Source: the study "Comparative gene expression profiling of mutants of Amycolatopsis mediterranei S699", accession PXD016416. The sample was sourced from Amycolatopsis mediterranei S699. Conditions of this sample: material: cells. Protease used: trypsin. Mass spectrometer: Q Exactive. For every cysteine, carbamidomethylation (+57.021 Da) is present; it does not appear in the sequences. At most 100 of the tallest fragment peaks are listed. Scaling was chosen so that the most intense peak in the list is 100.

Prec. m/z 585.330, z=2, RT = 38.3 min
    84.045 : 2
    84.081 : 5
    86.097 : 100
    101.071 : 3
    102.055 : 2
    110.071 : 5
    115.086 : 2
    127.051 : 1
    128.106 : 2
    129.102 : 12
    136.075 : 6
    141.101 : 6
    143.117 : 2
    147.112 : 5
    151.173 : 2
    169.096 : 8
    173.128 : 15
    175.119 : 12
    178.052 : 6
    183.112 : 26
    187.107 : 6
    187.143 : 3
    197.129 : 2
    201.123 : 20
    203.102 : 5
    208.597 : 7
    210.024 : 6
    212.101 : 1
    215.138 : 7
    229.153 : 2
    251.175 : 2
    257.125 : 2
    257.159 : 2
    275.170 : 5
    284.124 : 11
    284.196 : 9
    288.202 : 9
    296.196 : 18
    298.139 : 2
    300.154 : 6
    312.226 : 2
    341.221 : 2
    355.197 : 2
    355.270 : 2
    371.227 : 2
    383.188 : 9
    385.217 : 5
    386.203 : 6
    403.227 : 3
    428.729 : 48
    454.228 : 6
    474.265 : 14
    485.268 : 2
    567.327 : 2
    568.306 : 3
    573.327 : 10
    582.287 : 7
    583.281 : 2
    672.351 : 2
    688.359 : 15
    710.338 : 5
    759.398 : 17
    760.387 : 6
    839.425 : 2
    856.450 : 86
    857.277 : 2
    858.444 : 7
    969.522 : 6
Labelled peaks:
86.10,immonium L/I
856.45,y8
428.73,y8²⁺
183.11,b2-H2O
201.12,b2
296.20,b3-H2O
759.40,y7
688.36,y6
173.13,a2
474.27,y4
129.10,y1-H2O
284.12,int(PAD)
573.33,y5
383.19,int(PADV)
169.10,int(PA)
582.29,int(PADVAQ)
215.14,int(TI)
969.52,y9
386.20,y3-NH3
454.23,int(PADVA)
141.10,int(PA-CO)
84.08,immonium K-NH3
275.17,y2
385.22,y3-H2O
147.11,y1
187.14,int(TI-CO)
403.23,y3
101.07,immonium Q
257.13,int(QQ)
839.43,y8-NH3
485.27,y9²⁺
257.16,y2-H2O
84.05,immonium Q-NH3
197.13,int(TI-H2O)
Candidates:
  VTIPADVAQQK [firm]
Elemental formula: C51H88N14O17
Share of listed intensity explained: 78%
Backbone bonds with an ion: 9 of 10
From protein: MucB/RseB N-terminal domain-containing protein (RAM_41290, A0A9R0UDD1)
Protein's organism: Amycolatopsis mediterranei
Observed mass: 1168.645 Da
Order taken from the database: V1-T2